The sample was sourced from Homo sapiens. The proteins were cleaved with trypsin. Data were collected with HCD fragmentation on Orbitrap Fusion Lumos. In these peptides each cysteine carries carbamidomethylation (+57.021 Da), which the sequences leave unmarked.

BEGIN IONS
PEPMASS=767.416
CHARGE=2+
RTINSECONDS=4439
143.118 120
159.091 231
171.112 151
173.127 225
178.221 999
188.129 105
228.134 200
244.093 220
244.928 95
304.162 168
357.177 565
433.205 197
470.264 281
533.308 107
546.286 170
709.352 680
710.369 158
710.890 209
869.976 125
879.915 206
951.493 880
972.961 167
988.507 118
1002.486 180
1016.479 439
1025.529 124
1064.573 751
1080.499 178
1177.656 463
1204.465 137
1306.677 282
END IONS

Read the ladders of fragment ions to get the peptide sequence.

The precursor appears at m/z 767.416 with charge 2+; its neutral mass is 1532.817 Da.

The y series is read from the C-terminus and starts from water plus a proton (19.018):
y2 304.162: +285.144 = possibly E + R, or V + W
y3 433.205: +129.043 = E
y4 546.286: +113.081 = L/I
y5 709.352: +163.066 = Y
y 951.493: +242.141 = possibly E + L/I, or K + N
y 1064.573: +113.080 = L/I
y 1177.656: +113.083 = L/I
Last y ion to MH+: 356.17 = a stretch that the mass alone does not identify

We read the b series from the N-terminus, starting from a proton (1.007):
b2 228.134: +227.127 = possibly A + R, or L/I + N, or Q + V
b3 357.177: +129.043 = E
b4 470.264: +113.087 = L/I

Combined: [227.127 Da]ELL[242.141 Da]YLE[285.144 Da]. These steps give only the mass of each gap. Each L may be isoleucine.

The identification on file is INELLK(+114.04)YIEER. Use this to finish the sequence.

227.127 = IN (calculated 227.127)
242.141 = K(+114.04) (calculated 242.138)
285.144 = ER (calculated 285.144)
The peptide's calculated mass is 1532.820 Da.

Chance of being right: 0.99
Matched peaks: 951.493: y6+, 1064.573: y7+, 709.352: y5+, 357.177: b3+, 1177.656: y8+, 470.264: b4+, 244.093: int. NE, 228.134: b2+, 433.205: y3+, 546.286: y4+, 304.162: y2+